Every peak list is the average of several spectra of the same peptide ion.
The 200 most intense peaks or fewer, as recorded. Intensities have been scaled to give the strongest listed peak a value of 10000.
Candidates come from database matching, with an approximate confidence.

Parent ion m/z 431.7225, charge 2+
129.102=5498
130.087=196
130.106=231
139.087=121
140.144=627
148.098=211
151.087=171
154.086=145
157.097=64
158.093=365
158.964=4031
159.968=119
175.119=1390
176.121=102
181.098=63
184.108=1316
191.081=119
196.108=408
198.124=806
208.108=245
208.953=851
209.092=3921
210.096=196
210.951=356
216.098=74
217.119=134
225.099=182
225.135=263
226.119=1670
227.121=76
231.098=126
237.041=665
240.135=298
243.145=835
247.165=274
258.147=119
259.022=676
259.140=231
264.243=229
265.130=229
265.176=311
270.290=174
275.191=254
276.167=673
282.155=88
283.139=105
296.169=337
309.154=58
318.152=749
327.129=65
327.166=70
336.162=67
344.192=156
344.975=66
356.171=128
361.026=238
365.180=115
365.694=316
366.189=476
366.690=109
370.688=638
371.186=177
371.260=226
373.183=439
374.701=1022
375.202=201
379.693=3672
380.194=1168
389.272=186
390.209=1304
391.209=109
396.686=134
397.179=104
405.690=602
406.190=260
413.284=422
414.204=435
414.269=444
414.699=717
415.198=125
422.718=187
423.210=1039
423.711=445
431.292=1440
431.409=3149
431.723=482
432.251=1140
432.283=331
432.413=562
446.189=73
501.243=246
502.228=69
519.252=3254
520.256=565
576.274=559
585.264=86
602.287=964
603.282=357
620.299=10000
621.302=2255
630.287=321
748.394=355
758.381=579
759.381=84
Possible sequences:
- NKTENTR (very high)
PTMs: none | Share of listed intensity explained: 41% | Bond coverage: 6 of 6 | From protein: Filaggrin (FLG, P20930) | Stretches of unproven order: none
Peak identities:
m/z 175.119: y1 +R
m/z 276.167: y2 +T
m/z 390.209: y3 +N
m/z 519.252: y4 +E
m/z 620.299: y5 +T
m/z 748.394: y6 +K
m/z 374.701: y6^2+
m/z 243.145: b2 +NK
m/z 344.192: b3 +T
m/z 158.093: y1-NH3
m/z 259.140: y2-NH3
m/z 373.183: y3-NH3
m/z 501.243: y4-H2O
m/z 502.228: y4-NH3
m/z 602.287: y5-H2O
m/z 365.694: y6-H2O^2+
m/z 366.189: y6-NH3^2+
m/z 225.135: b2-H2O
m/z 226.119: b2-NH3
m/z 327.166: b3-NH3
m/z 422.718: precursor-H2O^2+
m/z 423.210: precursor-NH3^2+
m/z 431.723: precursor^2+
m/z 216.098: internal-NT
m/z 231.098: internal-TE
m/z 446.189: internal-TENT
m/z 176.121: y1 isotope
m/z 227.121: b2-NH3 isotope
m/z 366.690: y6-NH3^2+ isotope
m/z 375.202: y6^2+ isotope
m/z 391.209: y3 isotope
m/z 423.711: precursor-NH3^2+ isotope
m/z 520.256: y4 isotope
m/z 603.282: y5-H2O isotope
m/z 621.302: y5 isotope

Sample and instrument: Material from Homo sapiens was analysed. Fragmentation was carried out by HCD.